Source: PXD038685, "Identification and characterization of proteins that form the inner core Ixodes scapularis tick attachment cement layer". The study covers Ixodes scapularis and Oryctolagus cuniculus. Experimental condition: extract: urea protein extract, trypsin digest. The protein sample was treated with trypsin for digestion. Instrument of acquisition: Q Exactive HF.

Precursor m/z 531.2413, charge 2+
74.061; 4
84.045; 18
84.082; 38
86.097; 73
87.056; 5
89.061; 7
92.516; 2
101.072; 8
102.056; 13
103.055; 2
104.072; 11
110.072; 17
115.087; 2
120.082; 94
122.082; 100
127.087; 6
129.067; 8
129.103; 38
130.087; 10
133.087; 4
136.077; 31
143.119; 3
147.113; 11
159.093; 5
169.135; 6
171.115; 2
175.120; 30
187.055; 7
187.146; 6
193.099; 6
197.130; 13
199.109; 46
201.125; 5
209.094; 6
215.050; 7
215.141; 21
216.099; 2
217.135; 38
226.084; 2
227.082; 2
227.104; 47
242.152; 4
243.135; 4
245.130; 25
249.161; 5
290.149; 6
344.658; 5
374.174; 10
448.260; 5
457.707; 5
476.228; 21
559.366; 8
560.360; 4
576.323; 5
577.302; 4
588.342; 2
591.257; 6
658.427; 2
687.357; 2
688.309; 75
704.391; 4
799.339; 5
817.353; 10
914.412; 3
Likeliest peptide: FPEPDWDR
Confidence in the match: 99%
Other candidates: n/a
Modifications: none
Calculated mass: 1060.4614 Da
Bonds covered: 7 of 7
From protein: Hemelipoglycoprotein, putative (IscW_ISCW012424, B7QGE3)
Location: 931-938
Observed mass: 1060.468 Da
Residues the ladder does not order: none
Peak assignments: 175.120 -> y1, 290.149 -> y2, 476.228 -> y3, 591.257 -> y4, 688.309 -> y5, 344.658 -> y5++, 817.353 -> y6, 914.412 -> y7, 457.707 -> y7++, 245.130 -> b2, 374.174 -> b3, 799.339 -> y6-H2O, 217.135 -> a2, 84.045 -> immonium E-H2O, 102.056 -> immonium E, 120.082 -> immonium F, 159.093 -> immonium W